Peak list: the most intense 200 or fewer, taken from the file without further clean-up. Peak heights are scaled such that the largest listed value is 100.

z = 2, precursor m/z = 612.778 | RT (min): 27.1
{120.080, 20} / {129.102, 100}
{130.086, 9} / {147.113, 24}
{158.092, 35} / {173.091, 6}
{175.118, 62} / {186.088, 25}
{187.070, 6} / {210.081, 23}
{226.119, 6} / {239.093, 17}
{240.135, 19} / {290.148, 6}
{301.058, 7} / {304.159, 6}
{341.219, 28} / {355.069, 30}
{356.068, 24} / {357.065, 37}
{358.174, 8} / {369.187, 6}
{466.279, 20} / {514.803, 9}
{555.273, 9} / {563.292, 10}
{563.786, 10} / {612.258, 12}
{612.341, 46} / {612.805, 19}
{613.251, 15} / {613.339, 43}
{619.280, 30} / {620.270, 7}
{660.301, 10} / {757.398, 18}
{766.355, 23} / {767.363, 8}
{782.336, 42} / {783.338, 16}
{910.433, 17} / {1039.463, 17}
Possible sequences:
1. NAEKYAEEDR: 99%
Chemical formula: C50H77N15O21
Bonds covered: 6 of 9
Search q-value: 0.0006
Protein match: Stress-70 protein, mitochondrial (Hspa9, P48721)
Location: 564-573
Protein's organism: Rattus norvegicus
Peak annotations:
y(1) 175.118
y(6) 782.336
a(2) 158.092
y(5) 619.280
b(2) 186.088
y(7) 910.433
y(8) 1039.463
y(6) 13C 783.338
b(6)-NH3 660.301
y(2) 290.148

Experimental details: The analysed material came from Rattus norvegicus. Enzyme: trypsin. The data come from Q Exactive.